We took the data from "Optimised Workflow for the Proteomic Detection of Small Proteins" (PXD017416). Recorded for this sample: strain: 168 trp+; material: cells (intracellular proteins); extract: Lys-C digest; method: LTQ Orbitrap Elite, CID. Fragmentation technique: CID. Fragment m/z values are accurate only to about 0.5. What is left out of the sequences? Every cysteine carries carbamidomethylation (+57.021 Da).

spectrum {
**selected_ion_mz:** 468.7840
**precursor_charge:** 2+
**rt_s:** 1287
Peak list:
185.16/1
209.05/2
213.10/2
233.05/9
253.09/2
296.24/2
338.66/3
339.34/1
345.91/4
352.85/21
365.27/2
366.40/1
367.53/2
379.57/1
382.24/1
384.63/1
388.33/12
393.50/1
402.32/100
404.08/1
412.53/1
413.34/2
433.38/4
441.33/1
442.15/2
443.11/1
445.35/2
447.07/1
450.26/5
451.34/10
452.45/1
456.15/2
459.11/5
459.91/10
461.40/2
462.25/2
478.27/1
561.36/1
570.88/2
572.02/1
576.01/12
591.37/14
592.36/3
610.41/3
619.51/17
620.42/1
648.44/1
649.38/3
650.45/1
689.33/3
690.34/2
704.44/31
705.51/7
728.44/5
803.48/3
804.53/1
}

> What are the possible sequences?
AHRILIVD
ID confidence: 99%
Close rivals: -

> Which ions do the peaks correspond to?
233.05 = y2+ | 459.11 = y4+ | 728.44 = y6+ | 433.38 = y7++ | 591.37 = b5+ | 704.44 = b6+ | 352.85 = b6++ | 803.48 = b7+ | 402.32 = b7++ | 450.26 = a4+ | 459.91 = prec-H2O++ | 592.36 = b5+ 13C | 705.51 = b6+ 13C | 804.53 = b7+ 13C

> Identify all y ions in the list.
y2, y4, y6 and y7.

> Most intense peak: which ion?
Ion: b7++. m/z: 402.32. Corresponds to the first 7 residues (AHRILIV), charge 2+.